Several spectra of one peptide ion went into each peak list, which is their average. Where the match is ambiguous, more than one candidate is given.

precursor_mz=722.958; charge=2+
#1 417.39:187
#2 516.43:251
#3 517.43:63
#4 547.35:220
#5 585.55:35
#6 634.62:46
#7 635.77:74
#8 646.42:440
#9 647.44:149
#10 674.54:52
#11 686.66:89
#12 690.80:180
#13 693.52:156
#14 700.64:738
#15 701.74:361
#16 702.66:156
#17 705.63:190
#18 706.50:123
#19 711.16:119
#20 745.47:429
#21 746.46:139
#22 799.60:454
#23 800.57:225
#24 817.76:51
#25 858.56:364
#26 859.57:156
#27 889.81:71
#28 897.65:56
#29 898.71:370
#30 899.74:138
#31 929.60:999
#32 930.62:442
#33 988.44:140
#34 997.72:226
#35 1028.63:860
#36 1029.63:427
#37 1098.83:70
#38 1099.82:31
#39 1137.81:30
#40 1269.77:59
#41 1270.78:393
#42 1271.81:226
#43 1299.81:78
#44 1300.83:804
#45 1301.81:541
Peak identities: y9 at 929.60 | y10 at 1028.63 | b4 at 700.64 | b5 at 799.60 | y9 M+1 at 930.62 | y6 at 646.42 | y7 at 745.47 | y10 M+1 at 1029.63 | b10 at 1270.78 | b6 at 898.71 | y8 at 858.56 | b4 M+1 at 701.74 | b2 at 516.43 | b10 M+1 at 1271.81 | b7 at 997.72 | b5 M+1 at 800.57 | y5 at 547.35 | b1 at 417.39 | y8 M+1 at 859.57 | y6 M+1 at 647.44 | y7 M+1 at 746.46 | b6 M+1 at 899.74 | b8 at 1098.83 | b2 M+1 at 517.43 | b8 M+1 at 1099.82 | b9-H2O at 1137.81
Suggested sequence: (itraq4)-K(itraq4)VALVVVTGDR
How sure: high, 99%
Modified residues: an iTRAQ 4-plex tag on the N-terminus and an iTRAQ 4-plex tag on K1
Elemental formula: C59[13C]6H117N17[15N]2O17
Monoisotopic mass: 1443.9017 Da
Cleavages seen: 9 of 10
Protein match: ATP synthase gamma chain 1, chloroplastic (ATPC1, Q01908)
Taxon: Arabidopsis thaliana
Residues whose order the peaks leave open: G9-D10

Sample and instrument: The sample is from Arabidopsis thaliana. Fragmented using CID. Fragments were measured at unit resolution, so match them within 0.5 m/z.